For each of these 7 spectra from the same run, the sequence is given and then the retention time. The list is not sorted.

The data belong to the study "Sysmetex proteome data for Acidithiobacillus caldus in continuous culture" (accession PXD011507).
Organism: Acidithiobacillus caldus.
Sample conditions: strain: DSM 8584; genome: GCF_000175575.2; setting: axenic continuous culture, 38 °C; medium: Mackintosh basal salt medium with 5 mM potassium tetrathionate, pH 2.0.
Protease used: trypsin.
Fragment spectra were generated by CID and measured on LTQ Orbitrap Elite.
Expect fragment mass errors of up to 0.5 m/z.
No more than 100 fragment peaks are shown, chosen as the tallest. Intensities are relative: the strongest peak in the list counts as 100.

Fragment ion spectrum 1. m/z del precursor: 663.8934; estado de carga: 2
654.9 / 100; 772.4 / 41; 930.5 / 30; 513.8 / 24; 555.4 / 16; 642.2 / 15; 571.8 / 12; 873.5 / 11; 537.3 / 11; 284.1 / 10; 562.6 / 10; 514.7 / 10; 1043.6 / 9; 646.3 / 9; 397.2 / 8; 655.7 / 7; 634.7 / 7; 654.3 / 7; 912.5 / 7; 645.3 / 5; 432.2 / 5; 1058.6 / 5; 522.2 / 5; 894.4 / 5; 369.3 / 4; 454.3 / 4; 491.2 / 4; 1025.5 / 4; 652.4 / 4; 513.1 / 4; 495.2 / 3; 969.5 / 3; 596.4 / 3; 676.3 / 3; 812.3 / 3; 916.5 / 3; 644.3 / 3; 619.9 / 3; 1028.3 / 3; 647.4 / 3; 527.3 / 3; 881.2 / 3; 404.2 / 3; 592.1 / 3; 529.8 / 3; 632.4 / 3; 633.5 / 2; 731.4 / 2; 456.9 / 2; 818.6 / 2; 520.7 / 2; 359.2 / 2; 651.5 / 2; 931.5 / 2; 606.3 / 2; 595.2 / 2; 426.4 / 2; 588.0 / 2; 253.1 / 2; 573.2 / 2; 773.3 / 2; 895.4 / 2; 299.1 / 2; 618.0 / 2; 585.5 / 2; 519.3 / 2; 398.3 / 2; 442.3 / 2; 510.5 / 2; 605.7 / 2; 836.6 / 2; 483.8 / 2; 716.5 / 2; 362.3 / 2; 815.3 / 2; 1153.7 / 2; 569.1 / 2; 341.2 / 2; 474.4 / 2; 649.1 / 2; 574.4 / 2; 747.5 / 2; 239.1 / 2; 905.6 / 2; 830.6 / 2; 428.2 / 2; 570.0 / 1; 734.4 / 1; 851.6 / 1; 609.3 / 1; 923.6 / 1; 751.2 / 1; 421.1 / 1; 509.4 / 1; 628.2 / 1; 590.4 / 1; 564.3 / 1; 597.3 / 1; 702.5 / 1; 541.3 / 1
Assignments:
ion	m/z
y4	404.2
y5	491.2
y8	772.4
y9	873.5
y10	930.5
y11	1043.6
y11 2+	522.2
y12 2+	571.8
b3	284.1
b4	397.2
b5	454.3
b6	555.4
b7	652.4
y10-H2O	912.5
y11-H2O	1025.5
b6-H2O	537.3
b9-H2O	818.6
a4	369.3
a5	426.4
a6	527.3
y11-H2O 2+ or y11-NH3 2+	513.8
parent-H2O 2+	654.9
b4 isotope	398.3
y8 isotope	773.3
y10 isotope	931.5
Top hit: ALVLGTPLASGATR
Confidence: very strong
Elution time: 49.8 minutes

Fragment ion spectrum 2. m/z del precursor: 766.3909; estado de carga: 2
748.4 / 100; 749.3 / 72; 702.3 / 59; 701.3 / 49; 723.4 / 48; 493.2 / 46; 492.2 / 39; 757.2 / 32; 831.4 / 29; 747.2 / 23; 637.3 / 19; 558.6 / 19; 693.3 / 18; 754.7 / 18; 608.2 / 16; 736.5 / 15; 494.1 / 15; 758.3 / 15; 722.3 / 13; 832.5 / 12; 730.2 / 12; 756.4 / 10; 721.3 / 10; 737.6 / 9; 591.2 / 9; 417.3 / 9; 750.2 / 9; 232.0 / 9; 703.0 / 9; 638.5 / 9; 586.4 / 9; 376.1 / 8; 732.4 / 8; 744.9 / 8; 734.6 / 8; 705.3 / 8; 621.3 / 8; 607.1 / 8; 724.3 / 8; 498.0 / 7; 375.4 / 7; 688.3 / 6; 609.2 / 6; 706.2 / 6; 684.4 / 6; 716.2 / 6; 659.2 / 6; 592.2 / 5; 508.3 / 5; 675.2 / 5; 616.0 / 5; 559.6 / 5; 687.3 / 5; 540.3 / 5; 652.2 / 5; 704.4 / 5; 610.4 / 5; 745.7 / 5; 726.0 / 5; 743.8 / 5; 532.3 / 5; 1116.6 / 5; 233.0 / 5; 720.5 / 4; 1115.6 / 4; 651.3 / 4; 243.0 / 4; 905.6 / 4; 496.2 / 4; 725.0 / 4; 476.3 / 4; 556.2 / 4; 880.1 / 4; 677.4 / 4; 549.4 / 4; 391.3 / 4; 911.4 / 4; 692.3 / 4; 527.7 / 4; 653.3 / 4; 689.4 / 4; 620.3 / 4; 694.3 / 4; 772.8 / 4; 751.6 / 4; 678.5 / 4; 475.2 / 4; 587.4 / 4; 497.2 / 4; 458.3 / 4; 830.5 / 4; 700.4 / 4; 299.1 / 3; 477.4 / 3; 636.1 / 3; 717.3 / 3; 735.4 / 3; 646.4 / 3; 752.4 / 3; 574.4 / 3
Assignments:
ion	m/z
y3	391.3
y5	621.3
y7	831.4
y12 2+	702.3
b5	586.4
b6	701.3
b8	911.4
b6-NH3	684.4
b12 2+ or y12-H2O 2+	693.3
parent-H2O 2+	757.2
b5 isotope	587.4
y7 isotope	832.5
Top hit: KRTAEDPITEEDK
Confidence: strong
Elution time: 28.4 minutes

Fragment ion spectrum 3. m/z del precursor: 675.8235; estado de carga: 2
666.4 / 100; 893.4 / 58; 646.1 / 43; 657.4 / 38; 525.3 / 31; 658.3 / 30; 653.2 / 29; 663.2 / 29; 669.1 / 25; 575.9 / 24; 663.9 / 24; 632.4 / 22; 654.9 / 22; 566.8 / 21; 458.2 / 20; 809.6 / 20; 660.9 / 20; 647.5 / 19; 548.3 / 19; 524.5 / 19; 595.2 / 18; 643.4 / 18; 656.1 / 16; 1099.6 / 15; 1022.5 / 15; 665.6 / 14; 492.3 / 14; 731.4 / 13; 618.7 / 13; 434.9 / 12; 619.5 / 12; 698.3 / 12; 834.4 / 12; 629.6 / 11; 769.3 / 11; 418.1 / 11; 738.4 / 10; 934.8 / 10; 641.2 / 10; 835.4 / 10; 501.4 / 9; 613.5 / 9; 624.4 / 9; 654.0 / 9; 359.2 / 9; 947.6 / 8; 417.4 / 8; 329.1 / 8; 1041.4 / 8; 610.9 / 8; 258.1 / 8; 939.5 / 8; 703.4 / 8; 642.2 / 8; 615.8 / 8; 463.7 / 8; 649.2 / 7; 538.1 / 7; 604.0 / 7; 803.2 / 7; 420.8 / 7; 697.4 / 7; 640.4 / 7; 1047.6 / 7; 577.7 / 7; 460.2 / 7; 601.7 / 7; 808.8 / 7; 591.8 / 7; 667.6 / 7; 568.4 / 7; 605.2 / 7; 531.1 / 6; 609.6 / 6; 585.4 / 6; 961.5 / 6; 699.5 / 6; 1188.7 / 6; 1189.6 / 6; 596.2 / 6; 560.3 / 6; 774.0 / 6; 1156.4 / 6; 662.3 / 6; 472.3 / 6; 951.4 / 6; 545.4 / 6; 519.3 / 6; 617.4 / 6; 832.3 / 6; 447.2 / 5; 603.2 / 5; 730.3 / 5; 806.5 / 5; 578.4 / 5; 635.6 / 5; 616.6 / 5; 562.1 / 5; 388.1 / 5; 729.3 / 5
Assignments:
ion	m/z
y3	417.4
y4	548.3
y7	893.4
y7 2+	447.2
y8	1022.5
y9 2+	575.9
b3	329.1
b4	458.2
b9	1047.6
parent-H2O 2+	666.4
Top hit: AEQEPTFMIER
Confidence: very strong
Elution time: 44.1 minutes

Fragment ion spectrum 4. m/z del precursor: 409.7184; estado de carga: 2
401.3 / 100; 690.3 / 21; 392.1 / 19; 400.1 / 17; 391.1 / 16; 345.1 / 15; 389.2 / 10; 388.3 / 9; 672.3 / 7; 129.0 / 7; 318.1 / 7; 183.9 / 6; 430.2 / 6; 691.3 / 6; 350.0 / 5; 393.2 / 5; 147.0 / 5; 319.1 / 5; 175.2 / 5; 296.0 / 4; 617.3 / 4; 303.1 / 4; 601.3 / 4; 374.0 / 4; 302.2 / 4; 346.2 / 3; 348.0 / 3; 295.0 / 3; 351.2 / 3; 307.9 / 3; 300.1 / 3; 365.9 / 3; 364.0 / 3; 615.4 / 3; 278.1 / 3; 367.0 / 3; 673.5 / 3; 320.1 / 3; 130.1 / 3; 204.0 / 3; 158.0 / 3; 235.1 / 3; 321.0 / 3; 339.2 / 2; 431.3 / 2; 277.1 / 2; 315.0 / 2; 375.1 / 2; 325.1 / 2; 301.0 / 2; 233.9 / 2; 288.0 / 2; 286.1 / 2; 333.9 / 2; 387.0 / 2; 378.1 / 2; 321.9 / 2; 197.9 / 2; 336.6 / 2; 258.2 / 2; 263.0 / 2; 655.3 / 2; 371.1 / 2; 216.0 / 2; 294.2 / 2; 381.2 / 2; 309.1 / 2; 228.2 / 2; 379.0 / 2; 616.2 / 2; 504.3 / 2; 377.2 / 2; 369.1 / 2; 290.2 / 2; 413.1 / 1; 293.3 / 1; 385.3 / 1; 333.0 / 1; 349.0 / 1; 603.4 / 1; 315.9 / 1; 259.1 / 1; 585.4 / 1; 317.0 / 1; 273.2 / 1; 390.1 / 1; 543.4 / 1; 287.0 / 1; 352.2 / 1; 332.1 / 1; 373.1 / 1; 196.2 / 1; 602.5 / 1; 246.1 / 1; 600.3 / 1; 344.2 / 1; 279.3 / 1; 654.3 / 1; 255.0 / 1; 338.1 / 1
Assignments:
ion	m/z
y3	389.2
y6	690.3
b4	430.2
y5-H2O	615.4
y3 isotope	390.1
b4 isotope	431.3
y6 isotope	691.3
Top hit: KGEDIEK
Confidence: strong
Elution time: 9.2 minutes

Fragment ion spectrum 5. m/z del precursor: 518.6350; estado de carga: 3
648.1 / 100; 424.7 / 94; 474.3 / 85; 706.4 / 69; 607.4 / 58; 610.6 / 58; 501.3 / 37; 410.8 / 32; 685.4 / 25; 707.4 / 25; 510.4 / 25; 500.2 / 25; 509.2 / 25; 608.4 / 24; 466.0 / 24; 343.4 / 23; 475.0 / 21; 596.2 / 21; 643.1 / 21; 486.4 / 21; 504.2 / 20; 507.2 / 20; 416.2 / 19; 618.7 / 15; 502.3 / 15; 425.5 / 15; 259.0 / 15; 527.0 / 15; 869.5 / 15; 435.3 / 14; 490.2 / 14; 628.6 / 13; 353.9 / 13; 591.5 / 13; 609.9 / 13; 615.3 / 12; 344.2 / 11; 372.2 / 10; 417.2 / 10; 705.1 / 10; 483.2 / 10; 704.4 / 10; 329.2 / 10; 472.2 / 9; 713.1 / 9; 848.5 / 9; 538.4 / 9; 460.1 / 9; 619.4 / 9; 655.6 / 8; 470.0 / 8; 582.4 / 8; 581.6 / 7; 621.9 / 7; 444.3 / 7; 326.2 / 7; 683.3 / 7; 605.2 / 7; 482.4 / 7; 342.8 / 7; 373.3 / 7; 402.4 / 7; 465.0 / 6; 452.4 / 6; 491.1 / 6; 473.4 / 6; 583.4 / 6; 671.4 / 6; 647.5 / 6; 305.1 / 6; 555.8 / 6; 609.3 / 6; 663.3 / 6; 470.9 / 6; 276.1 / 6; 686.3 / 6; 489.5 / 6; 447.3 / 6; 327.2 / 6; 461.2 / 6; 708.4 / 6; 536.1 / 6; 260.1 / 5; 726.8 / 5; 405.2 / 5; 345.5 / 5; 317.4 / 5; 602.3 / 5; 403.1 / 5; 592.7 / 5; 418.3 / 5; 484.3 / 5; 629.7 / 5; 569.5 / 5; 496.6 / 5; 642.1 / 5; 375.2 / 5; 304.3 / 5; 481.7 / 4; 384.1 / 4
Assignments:
ion	m/z
y4	444.3
y5	607.4
y6	706.4
y6 2+	353.9
y7	869.5
y7 2+	435.3
y11 2+	643.1
b5	538.4
b6	685.4
b6 2+	343.4
b7	848.5
b7 2+	424.7
b8 2+	474.3
b10 2+	591.5
b11 2+	648.1
b12 2+	704.4
y5 isotope	608.4
b6 isotope	686.3
y6 isotope	707.4
Top hit: LRPGNFYVYALLK
Confidence: very strong
Elution time: 73.3 minutes

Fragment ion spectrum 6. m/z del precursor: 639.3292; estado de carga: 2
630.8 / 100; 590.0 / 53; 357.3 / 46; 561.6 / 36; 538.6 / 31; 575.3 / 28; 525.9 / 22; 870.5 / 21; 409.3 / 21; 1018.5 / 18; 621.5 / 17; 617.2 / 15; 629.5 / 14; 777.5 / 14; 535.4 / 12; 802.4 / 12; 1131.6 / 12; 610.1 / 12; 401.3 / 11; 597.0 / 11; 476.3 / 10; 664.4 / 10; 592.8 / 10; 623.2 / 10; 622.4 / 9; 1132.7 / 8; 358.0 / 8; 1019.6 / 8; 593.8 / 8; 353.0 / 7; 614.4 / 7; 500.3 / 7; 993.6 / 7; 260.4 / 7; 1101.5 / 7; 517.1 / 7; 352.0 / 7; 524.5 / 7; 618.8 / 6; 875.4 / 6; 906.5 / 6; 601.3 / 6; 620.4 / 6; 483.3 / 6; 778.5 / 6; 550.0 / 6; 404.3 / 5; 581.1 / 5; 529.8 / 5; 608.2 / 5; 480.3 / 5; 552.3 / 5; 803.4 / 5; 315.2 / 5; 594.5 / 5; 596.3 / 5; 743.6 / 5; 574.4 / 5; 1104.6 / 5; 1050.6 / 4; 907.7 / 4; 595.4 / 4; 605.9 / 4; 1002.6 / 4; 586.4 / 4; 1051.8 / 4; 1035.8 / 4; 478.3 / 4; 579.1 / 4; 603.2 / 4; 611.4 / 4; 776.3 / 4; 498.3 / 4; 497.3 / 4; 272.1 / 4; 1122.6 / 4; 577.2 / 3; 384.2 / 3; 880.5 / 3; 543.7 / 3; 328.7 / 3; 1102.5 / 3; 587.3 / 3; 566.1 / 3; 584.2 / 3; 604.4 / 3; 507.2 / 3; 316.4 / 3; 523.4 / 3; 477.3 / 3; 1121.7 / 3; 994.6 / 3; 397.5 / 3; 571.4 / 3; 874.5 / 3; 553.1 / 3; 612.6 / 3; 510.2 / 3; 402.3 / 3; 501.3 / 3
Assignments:
ion	m/z
y3	404.3
y4	535.4
y5	664.4
y6	777.5
y7	906.5
y8	993.6
y9	1050.6
y9 2+	525.9
y10	1121.7
y10 2+	561.6
y11 2+	590.0
b7	614.4
b9	874.5
b10	1002.6
b11	1131.6
y10-NH3	1104.6
b6-H2O	483.3
b7-H2O	596.3
y6 isotope	778.5
y7 isotope	907.7
y8 isotope	994.6
b11 isotope	1132.7
Top hit: VGAGSEIEMKEK
Confidence: very strong
Elution time: 30.3 minutes

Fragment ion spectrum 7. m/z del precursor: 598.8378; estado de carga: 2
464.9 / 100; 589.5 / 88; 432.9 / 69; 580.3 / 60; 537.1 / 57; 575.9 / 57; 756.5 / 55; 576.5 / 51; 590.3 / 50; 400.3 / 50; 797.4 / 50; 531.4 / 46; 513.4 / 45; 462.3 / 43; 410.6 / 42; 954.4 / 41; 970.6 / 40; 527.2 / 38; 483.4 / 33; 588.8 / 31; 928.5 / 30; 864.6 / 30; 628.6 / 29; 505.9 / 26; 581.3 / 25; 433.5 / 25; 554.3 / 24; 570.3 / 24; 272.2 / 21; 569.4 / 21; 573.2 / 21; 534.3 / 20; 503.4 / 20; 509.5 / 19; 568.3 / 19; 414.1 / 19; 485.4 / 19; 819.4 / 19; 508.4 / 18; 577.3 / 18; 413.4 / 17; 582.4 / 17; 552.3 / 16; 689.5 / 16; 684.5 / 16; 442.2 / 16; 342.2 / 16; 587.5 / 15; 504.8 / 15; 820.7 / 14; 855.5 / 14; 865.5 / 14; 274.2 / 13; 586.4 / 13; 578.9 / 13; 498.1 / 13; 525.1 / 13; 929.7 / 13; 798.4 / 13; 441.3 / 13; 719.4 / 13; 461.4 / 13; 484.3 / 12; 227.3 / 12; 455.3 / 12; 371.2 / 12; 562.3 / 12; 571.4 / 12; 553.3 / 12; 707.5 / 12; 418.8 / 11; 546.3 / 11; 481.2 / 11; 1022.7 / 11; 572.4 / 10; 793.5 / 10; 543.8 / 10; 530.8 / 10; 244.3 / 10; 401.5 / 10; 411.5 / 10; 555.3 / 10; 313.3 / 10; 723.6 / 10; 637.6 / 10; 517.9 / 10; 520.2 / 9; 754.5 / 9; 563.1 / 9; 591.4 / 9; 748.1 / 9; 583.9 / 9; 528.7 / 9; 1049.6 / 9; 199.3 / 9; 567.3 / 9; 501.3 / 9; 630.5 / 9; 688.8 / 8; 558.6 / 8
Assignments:
ion	m/z
y4	513.4
y5	628.6
y6	756.5
y7	855.5
y8	970.6
b2	227.3
b3	342.2
b4	441.3
b5	569.4
b6	684.5
b9	1022.7
a2	199.3
a4	413.4
Top hit: ILDVQDPQLR
Confidence: very strong
Elution time: 43.4 minutes